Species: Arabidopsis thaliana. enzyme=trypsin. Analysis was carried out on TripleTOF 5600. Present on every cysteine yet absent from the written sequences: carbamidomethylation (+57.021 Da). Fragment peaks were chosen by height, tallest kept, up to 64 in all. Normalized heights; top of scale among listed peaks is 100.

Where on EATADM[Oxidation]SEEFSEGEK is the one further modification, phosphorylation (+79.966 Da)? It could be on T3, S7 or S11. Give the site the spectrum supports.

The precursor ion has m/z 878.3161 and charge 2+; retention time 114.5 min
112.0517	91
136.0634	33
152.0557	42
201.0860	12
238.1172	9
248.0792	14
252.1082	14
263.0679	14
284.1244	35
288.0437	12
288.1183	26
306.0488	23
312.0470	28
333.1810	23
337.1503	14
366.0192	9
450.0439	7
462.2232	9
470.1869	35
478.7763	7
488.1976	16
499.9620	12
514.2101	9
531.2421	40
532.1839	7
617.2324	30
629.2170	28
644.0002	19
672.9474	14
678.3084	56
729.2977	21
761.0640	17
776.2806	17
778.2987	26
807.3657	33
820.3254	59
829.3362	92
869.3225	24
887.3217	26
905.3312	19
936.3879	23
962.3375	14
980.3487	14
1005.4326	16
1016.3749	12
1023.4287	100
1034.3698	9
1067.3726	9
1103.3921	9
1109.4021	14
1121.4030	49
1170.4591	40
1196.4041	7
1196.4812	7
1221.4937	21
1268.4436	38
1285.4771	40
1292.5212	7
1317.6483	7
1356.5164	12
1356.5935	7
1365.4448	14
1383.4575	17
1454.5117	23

Ion evidence (y5 at 629.2170, y6 at 776.2806 and y7 at 905.3312) fits S11, not S7. A modification at S11 accounts for y5 at 629.2170, y9 at 1121.4030 and y10 at 1268.4436, whereas one at T3 does not. Answer: S11 (EATADM[Oxidation]SEEFS[Phospho]EGEK).

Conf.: 0.99
Assignments:
ion	m/z
y3	333.1810
y4	462.2232
y5	629.2170
y6	776.2806
y7	905.3312
y8	1034.3698
y9	1121.4030
y10	1268.4436
y11	1383.4575
y12	1454.5117
b2	201.0860
b5	488.1976
b9	980.3487
y5-H3PO4	531.2421
y6-H3PO4	678.3084
y7-H3PO4	807.3657
y7-H2O	887.3217
y8-H3PO4	936.3879
y8-H2O	1016.3749
y9-H3PO4	1023.4287
y9-H2O	1103.3921
y10-H3PO4	1170.4591
y11-H3PO4	1285.4771
y11-H2O	1365.4448
y12-H3PO4	1356.5164
y13-H3PO4^2	729.2977
b3-H2O	284.1244
b5-H2O	470.1869
b6-H2O	617.2324
b9-H2O	962.3375
b10-H2O	1109.4021
precursor-H3PO4^2	829.3362
precursor-H2O^2	869.3225
int(DM[Oxidation])	263.0679
int(TAD)	288.1183